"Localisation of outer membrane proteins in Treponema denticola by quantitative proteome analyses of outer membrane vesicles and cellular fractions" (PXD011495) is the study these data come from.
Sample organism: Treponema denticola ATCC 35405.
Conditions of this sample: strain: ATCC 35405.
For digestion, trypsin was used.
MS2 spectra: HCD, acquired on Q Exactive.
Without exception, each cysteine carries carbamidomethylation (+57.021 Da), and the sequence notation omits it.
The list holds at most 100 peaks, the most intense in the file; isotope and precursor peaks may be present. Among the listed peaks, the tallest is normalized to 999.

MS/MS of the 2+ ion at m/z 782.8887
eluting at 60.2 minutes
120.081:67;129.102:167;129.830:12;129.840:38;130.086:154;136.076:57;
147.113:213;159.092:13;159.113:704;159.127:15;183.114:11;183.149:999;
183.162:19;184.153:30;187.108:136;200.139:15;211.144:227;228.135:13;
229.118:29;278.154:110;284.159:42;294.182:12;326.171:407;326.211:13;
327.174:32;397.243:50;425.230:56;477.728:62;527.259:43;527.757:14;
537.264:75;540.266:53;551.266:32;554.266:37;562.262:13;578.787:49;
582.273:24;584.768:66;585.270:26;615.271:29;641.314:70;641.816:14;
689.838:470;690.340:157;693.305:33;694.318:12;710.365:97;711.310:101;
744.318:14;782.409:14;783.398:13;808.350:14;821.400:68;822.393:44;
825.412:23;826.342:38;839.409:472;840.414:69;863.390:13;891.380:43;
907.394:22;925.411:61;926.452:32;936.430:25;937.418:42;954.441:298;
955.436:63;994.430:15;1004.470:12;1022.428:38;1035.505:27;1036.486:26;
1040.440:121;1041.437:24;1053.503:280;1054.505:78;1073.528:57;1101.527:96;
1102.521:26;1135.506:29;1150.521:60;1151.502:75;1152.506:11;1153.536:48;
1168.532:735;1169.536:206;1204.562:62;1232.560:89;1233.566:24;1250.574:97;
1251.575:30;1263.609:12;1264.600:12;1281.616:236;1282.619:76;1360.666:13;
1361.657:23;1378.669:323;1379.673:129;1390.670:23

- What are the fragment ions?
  [(120.081, "immonium F"), (129.102, "y1-H2O"), (130.086, "y1-NH3"), (147.113, "y1"), (159.113, "a2"), (183.149, "internal PI-CO"), (184.153, "internal PI-CO 13C"), (187.108, "b2"), (211.144, "internal PI"), (229.118, "internal ID"), (278.154, "y2"), (284.159, "b3"), (326.171, "internal PID"), (327.174, "internal PID 13C"), (397.243, "b4"), (477.728, "y7²⁺"), (527.259, "y8²⁺"), (527.757, "y8²⁺ 13C"), (540.266, "internal PIDVD"), (554.266, "y4"), (562.262, "b10-NH3²⁺"), (584.768, "y9²⁺"), (585.270, "y9²⁺ 13C"), (641.314, "y10²⁺"), (641.816, "y10²⁺ 13C"), (689.838, "y11²⁺"), (690.340, "y11²⁺ 13C"), (710.365, "y5"), (821.400, "y6-H2O"), (822.393, "y6-NH3"), (839.409, "y6"), (840.414, "y6 13C"), (936.430, "y7-H2O"), (937.418, "y7-NH3"), (954.441, "y7"), (955.436, "y7 13C"), (1035.505, "y8-H2O"), (1036.486, "y8-NH3"), (1053.503, "y8"), (1054.505, "y8 13C"), (1150.521, "y9-H2O"), (1151.502, "y9-NH3"), (1152.506, "y9-NH3 13C"), (1168.532, "y9"), (1169.536, "y9 13C"), (1263.609, "y10-H2O"), (1264.600, "y10-NH3"), (1281.616, "y10"), (1282.619, "y10 13C"), (1360.666, "y11-H2O"), (1361.657, "y11-NH3"), (1378.669, "y11"), (1379.673, "y11 13C")]

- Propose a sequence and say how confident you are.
  * SVPIDVDEREFMK - 99%